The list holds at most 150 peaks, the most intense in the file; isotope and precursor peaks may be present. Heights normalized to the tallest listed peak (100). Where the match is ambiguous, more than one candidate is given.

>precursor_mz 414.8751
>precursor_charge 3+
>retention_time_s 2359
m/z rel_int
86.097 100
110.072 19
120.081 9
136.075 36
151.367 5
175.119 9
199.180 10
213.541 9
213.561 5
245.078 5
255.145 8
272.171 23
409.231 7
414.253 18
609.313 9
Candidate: LLEDYAEHPR (probable, 90%)
Chemical formula: C55H83N15O18 | Monoisotopic mass: 1241.6041 Da | Backbone bonds with an ion: 4 of 9
Peaks accounted for:
immonium L/I: 86.097
immonium H: 110.072
immonium Y: 136.075
y1: 175.119
a2: 199.180
internal-ED: 245.078
y2-NH3: 255.145
y2: 272.171
y3: 409.231
y5: 609.313

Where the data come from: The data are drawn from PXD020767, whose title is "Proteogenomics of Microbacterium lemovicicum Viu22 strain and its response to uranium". Sample from Microbacterium sp. LEw-1055. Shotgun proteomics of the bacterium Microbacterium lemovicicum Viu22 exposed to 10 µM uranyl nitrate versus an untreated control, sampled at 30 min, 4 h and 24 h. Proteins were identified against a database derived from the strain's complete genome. The sample: strain: Viu22. Protease for the digest: trypsin. Instrument: Q Exactive HF.